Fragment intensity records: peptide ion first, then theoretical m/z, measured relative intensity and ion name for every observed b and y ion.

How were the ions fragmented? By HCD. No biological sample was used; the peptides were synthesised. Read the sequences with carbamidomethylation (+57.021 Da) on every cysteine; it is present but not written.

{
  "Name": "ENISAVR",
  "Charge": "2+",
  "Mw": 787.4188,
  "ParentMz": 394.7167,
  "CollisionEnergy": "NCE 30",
  "peaks": [[175.119, 250, "y1"], [244.093, 160, "b2"], [273.174, 10, "y5++"], [274.187, 130, "y2"], [345.224, 400, "y3"], [432.257, 1000, "y4"], [545.341, 300, "y5"], [659.383, 50, "y6"]]
}

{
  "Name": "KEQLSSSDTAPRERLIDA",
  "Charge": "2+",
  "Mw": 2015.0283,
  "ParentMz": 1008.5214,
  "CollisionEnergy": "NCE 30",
  "peaks": [[386.203, 20, "b3"], [499.287, 20, "b4"], [571.320, 60, "y10++"], [586.320, 10, "b5"], [587.351, 40, "y5"], [673.352, 10, "b6"], [716.394, 10, "y6"], [759.381, 10, "y14++"], [793.400, 50, "b14++"], [849.942, 20, "b15++"], [875.411, 180, "b8"], [879.953, 120, "y16++"], [906.484, 40, "b16++"], [963.998, 1000, "b17++"], [969.548, 20, "y8"], [1047.495, 20, "b10"], [1141.632, 100, "y10"]]
}

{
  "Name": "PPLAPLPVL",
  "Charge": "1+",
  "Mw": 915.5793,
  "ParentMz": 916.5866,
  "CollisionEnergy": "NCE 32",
  "peaks": [[195.113, 50, "b2"], [231.170, 20, "y2"], [308.197, 300, "b3"], [328.223, 830, "y3"], [379.234, 1000, "b4"], [441.307, 40, "y4"], [476.287, 270, "b5"], [538.360, 340, "y5"], [589.371, 860, "b6"], [609.397, 130, "y6"], [686.424, 40, "b7"], [722.481, 20, "y7"], [785.492, 170, "b8"], [819.534, 110, "y8"]]
}

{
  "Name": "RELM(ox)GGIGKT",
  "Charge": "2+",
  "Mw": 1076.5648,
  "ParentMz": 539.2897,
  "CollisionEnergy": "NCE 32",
  "peaks": [[120.066, 80, "y1"], [248.160, 200, "y2"], [286.151, 40, "b2"], [302.150, 60, "b5++"], [305.182, 200, "y3"], [330.660, 80, "b6++"], [399.235, 40, "b3"], [418.266, 20, "y4"], [475.287, 20, "y5"], [479.761, 20, "b9++"], [546.270, 100, "b4"], [603.292, 40, "b5"], [660.313, 400, "b6"], [773.397, 960, "b7"], [830.419, 1000, "b8"], [958.514, 60, "b9"]]
}

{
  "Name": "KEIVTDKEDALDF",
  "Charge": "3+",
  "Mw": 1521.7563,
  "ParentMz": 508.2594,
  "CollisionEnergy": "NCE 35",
  "peaks": [[166.086, 1000, "y1"], [258.145, 90, "b2"], [281.113, 300, "y2"], [371.229, 130, "b3"], [470.297, 130, "b4"], [472.258, 30, "b8++"], [529.772, 70, "b9++"], [565.290, 80, "b10++"], [571.345, 30, "b5"], [621.832, 20, "b11++"], [679.346, 60, "b12++"], [686.372, 60, "b6"], [814.467, 20, "b7"], [943.509, 10, "b8"], [1058.536, 20, "b9"], [1129.573, 10, "b10"]]
}

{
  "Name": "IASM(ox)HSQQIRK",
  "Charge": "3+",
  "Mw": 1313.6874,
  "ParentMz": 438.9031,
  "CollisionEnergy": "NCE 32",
  "peaks": [[147.113, 70, "y1"], [185.128, 170, "b2"], [303.214, 120, "y2"], [380.227, 30, "y6++"], [416.298, 80, "y3"], [448.757, 510, "y7++"], [522.274, 90, "y8++"], [544.357, 110, "y4"], [565.790, 520, "y9++"], [584.798, 20, "b10++"], [601.309, 1000, "y10++"], [672.415, 170, "y5"], [759.447, 540, "y6"], [896.506, 290, "y7"]]
}

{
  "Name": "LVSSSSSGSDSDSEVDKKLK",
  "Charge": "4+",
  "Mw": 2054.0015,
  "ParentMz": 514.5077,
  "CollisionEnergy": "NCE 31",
  "peaks": [[147.113, 200, "y1"], [213.160, 450, "b2"], [258.697, 40, "y4++"], [260.197, 110, "y2"], [300.192, 70, "b3"], [383.543, 40, "y10+++"], [387.224, 30, "b4"], [388.292, 90, "y3"], [450.896, 50, "y12+++"], [473.782, 220, "y8++"], [498.914, 60, "y14+++"], [516.387, 130, "y4"], [531.295, 260, "y9++"], [574.812, 690, "y10++"], [631.414, 120, "y5"], [632.325, 820, "y11++"], [675.841, 640, "y12++"], [704.352, 1000, "y13++"], [705.341, 360, "b8"], [730.482, 90, "y6"], [747.868, 440, "y14++"], [791.384, 200, "y15++"], [792.373, 60, "b9"], [834.900, 190, "y16++"], [859.525, 40, "y7"], [878.416, 50, "y17++"], [946.557, 80, "y8"], [1061.584, 40, "y9"]]
}

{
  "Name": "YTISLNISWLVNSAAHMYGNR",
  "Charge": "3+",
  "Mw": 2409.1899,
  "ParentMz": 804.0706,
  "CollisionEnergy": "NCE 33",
  "peaks": [[175.119, 500, "y1"], [265.118, 651, "b2"], [346.183, 318, "y3"], [465.234, 106, "b4"], [503.730, 61, "y9++"], [509.247, 409, "y4"], [560.751, 91, "y10++"], [610.285, 288, "y11++"], [640.287, 394, "y5"], [666.828, 333, "y12++"], [759.867, 333, "y13++"], [777.346, 500, "y6"], [803.383, 833, "y14++"], [848.383, 409, "y7"], [859.925, 182, "y15++"], [916.947, 364, "y16++"], [919.420, 318, "y8"], [973.489, 197, "y17++"], [1006.452, 424, "y9"], [1017.005, 182, "y18++"], [1073.547, 182, "y19++"], [1120.495, 1000, "y10"], [1219.564, 788, "y11"], [1332.648, 470, "y12"], [1518.727, 212, "y13"], [1605.759, 76, "y14"]]
}

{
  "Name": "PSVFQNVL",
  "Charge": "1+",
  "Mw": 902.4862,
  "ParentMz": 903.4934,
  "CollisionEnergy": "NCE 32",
  "peaks": [[185.092, 400, "b2"], [284.160, 1000, "b3"], [431.229, 520, "b4"], [473.272, 130, "y4"], [559.287, 710, "b5"], [673.330, 720, "b6"], [772.399, 720, "b7"]]
}